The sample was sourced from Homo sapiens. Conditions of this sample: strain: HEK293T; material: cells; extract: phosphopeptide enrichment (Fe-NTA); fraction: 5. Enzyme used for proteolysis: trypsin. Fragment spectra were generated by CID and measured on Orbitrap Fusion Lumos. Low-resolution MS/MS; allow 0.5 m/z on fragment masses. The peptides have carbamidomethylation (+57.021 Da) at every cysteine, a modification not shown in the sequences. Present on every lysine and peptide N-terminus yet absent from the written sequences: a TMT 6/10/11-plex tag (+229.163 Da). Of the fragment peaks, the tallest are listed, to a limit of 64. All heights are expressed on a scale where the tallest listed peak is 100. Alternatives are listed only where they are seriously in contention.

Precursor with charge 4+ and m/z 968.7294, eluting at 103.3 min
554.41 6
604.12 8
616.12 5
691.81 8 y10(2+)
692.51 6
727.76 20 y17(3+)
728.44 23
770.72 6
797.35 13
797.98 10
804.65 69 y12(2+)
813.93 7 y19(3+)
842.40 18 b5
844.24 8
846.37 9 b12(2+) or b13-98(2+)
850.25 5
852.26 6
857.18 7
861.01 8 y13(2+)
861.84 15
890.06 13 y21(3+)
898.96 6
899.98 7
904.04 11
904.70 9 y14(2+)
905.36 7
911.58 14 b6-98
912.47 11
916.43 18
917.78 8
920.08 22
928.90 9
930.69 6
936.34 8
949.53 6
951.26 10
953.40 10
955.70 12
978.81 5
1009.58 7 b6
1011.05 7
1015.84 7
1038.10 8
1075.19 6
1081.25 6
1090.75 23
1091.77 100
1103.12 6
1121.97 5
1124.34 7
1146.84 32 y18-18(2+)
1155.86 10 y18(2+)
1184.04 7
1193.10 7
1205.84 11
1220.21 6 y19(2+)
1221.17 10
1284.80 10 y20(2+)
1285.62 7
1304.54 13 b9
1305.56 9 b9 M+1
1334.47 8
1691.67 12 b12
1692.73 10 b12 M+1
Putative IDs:
1. EQQNIS[Phospho]PVVEEEPEFSLPQPSLHDLTQDK, 90%
Theoretical neutral mass: 3870.8970 Da
Precursor error: -2.2 ppm
Backbone bonds with an ion: 11 of 28
Source protein: Zinc finger C3H1 domain-containing protein (ZFC3H1, O60293)
Species: Homo sapiens
Residues whose order the peaks leave open: E1-I5, P7-V8, P13-F15, P18-Q19, P20-K29